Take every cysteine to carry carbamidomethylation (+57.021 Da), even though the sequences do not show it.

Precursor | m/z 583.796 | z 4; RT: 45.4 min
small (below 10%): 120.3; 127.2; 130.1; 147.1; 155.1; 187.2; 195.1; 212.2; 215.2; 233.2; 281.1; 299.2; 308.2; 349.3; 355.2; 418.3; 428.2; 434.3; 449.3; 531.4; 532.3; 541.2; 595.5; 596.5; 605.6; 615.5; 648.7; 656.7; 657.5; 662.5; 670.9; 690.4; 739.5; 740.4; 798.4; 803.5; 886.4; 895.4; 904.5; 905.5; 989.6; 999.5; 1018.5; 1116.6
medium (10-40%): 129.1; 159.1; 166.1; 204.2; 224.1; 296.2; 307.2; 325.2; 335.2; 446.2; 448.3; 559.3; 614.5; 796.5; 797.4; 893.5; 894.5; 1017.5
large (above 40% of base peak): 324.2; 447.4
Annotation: {"147.1": "y1 +K", "204.2": "y2 +G", "335.2": "y3 +M", "448.3": "y4 +I", "739.5": "y7 +GSF", "796.5": "y8 +G", "893.5": "y9 +P", "447.4": "y9++", "324.2": "b2 +WH", "614.5": "b10++", "670.9": "b11++ +L", "999.5": "b18++", "129.1": "y1-H2O", "187.2": "y2-NH3", "605.6": "b10-H2O++", "296.2": "a2", "449.3": "y4 isotope", "740.4": "y7 isotope", "894.5": "y9 isotope"}
Rank 1: WHPEKPYGMTLVPGGSFIMGK
Confidence: 99%
Not ruled out: none close
Modified residues: none
Molecular formula: C109H162N26O27S2
Monoisotopic mass: 2331.1544 Da
Cleavages seen: 10 of 20
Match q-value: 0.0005
Order not fixed by the main ion series: W1-H2, P3-T10, G15-F17

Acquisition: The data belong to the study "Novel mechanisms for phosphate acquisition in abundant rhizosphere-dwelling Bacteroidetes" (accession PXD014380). Taxon: Flavobacterium sp. 316. Sample details: strain: DSM2064 (UW101); treatment: phosphate replete; dose: 1.4 mM KH2PO4; medium: Minimal A medium with glucose. The protease used was trypsin. Acquisition instrument: Orbitrap Fusion ETD. Fragments were measured at unit resolution, so match them within 0.5 m/z.